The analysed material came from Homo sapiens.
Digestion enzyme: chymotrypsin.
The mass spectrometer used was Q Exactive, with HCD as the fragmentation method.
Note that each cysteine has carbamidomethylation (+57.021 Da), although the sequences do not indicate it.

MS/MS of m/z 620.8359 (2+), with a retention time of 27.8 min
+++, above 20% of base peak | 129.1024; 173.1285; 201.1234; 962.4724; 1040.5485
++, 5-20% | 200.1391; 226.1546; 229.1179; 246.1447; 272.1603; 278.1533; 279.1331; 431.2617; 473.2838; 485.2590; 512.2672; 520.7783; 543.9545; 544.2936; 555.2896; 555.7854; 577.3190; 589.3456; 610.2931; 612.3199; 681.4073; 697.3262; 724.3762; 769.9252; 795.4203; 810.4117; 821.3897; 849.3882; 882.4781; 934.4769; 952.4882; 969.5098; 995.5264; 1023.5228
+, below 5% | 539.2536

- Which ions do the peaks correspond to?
  - 246.14: y2
- 431.26: y4
- 681.41: y6
- 882.48: y8
- 969.51: y9
- 485.26: y9 2+
- 1040.55: y10
- 520.78: y10 2+
- 577.32: y11 2+
- 201.12: b2
- 272.16: b3
- 697.33: b7
- 810.41: b8
- 995.53: b10
- 555.29: b11 2+
- 229.12: y2-NH3
- 952.49: y9-NH3
- 1023.52: y10-NH3
- 512.27: y10-NH3 2+
- 173.13: a2
- 612.32: precursor-NH3 2+

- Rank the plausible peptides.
  SLASSNHLGKNL (confidence 0.99)

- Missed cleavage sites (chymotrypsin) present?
  Cleavage was missed after L2 and L8, for a total of 2.

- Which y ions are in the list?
  y2, y4, y6, y8, y9, y10 and y11.

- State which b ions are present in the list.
  b2, b3, b7, b8, b10 and b11.